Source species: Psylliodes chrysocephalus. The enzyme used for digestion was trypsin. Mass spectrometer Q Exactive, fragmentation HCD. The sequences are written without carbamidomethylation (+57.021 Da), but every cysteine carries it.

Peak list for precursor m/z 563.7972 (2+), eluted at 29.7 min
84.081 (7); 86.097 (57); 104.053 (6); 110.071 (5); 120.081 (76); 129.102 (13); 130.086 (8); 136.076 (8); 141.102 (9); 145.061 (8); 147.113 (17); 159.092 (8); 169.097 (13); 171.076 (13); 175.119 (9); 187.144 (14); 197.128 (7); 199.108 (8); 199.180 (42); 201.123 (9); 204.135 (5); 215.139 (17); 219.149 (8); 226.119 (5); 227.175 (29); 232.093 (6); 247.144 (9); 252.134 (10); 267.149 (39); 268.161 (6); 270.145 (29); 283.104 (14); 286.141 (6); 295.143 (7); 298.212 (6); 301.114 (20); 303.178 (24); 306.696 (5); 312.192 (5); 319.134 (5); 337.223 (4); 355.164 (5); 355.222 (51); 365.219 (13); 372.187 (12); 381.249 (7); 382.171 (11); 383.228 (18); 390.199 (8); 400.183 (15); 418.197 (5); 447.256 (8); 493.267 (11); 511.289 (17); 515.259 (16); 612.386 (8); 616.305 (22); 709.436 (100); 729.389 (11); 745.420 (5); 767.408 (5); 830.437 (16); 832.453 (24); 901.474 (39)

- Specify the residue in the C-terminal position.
  K (lysine).

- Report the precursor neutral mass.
  1125.580 Da, the result of (m/z minus 1.00728) times 2.

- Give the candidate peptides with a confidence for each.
  FFSGQITAAGK
Confidence in the match: almost certain

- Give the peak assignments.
  K-NH3 immonium: 84.081
L/I immonium: 86.097
F immonium: 120.081
y1-H2O: 129.102
y1-NH3: 130.086
y1: 147.113
y2: 204.135
a2: 267.149
b2: 295.143
y5: 447.256
y8: 745.420
y9: 832.453
Another precursor seems to contribute: ILATITPDQR, 2+, precursor 564.32. Ions: y1 175.119, b2 227.175, b3 298.212, y2 303.178, y4 515.259, y5 616.305, y6 729.389, y7 830.437, y8 901.474